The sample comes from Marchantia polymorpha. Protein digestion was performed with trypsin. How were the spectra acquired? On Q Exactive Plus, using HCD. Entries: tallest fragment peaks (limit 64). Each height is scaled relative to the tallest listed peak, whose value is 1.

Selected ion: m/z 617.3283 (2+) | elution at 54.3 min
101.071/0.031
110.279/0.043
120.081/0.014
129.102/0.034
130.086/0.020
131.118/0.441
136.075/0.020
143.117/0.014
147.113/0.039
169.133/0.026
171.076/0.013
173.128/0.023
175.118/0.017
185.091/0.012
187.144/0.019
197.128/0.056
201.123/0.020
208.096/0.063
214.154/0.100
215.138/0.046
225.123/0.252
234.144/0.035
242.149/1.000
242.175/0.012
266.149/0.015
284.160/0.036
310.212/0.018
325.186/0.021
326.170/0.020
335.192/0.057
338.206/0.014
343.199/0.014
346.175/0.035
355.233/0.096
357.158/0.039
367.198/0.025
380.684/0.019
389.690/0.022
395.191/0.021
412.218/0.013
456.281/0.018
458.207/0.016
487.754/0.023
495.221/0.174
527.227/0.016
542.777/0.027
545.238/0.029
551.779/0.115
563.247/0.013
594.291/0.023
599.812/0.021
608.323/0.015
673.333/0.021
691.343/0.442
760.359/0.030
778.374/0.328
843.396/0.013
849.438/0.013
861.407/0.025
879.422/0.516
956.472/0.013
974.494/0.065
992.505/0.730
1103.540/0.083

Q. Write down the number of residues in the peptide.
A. 11 residues in total.

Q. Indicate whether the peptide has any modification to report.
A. Yes, it has carbamidomethylation on C8.

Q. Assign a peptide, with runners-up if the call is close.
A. {"LQLTSPVC[Carbamidomethyl]TSK": "almost certain"}

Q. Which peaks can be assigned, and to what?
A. 242.15 -> b2+, 992.51 -> y9+, 879.42 -> y8+, 691.34 -> y6+, 778.37 -> y7+, 225.12 -> b2-NH3+, 495.22 -> y4+, 551.78 -> y10-H2O++, 214.15 -> a2+, 355.23 -> b3+, 1103.54 -> y10-NH3+, 974.49 -> y9-H2O+, 335.19 -> y3+, 197.13 -> PV internal, 215.14 -> LT internal, 147.11 -> y1+, 357.16 -> PVC[Carbamidomethyl] internal, 284.16 -> SPV internal, 234.14 -> y2+, 346.18 -> y6++, 129.10 -> y1-H2O+, 101.07 -> Q immonium, 760.36 -> y7-H2O+, 545.24 -> PVC[Carbamidomethyl]TS internal, 169.13 -> PV-CO internal, 861.41 -> y8-H2O+, 594.29 -> y5+, 487.75 -> y9-H2O++, 389.69 -> y7++, 673.33 -> y6-H2O+, 325.19 -> QLT-H2O internal, 130.09 -> y1-NH3+, 380.68 -> y7-H2O++, 187.14 -> LT-CO internal, 456.28 -> b4+, 458.21 -> PVC[Carbamidomethyl]T internal, 266.15 -> SPV-H2O internal, 608.32 -> prec-H2O++, 338.21 -> b3-NH3+, 343.20 -> QLT internal, 185.09 -> SP internal